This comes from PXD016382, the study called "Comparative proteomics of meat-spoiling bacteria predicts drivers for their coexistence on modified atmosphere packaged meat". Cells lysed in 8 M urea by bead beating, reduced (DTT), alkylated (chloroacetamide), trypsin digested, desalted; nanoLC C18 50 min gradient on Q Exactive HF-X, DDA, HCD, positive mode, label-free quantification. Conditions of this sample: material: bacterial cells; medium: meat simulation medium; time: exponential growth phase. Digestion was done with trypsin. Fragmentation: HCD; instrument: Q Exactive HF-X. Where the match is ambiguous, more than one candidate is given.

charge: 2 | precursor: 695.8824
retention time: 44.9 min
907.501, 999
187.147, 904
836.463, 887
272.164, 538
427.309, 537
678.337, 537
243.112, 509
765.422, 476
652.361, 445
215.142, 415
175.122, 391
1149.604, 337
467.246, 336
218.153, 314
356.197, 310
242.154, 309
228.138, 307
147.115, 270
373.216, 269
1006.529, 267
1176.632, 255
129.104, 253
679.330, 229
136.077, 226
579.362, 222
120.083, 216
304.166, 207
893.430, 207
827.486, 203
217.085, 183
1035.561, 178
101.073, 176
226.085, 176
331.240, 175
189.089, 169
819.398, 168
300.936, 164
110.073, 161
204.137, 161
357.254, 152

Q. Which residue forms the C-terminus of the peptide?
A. K = lysine.

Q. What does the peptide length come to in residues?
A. 14 amino acid residues.

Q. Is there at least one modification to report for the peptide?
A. No, there is none to report.

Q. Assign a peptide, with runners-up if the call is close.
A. GAINQAAADTFIAK
Estimated confidence: 0.99

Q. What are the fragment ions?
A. 101.07 a2, 120.08 immonium F, 129.10 y1-H2O, 147.12 y1, 218.15 y2, 242.15 b3, 331.24 y3, 356.20 b4, 579.36 y5, 765.42 y7, 836.46 y8, 907.50 y9, 1035.56 y10, 1149.60 y11